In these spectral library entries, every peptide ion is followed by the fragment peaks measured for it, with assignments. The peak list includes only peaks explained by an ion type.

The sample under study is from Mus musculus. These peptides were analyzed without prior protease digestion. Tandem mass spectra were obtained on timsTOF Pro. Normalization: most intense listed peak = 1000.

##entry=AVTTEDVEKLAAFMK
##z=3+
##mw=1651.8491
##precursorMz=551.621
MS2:
1482.726 / 1000 y13
1464.704 / 105 y13-H2O
1381.695 / 377 y12
1280.632 / 50 y11
937.513 / 95 y8
808.474 / 174 y7
791.440 / 50 y7-NH3
680.386 / 84 y6
640.824 / 121 y11++
567.293 / 128 y5
496.258 / 60 y4
447.167 / 50 internal-TTED
//
Probability: 0.99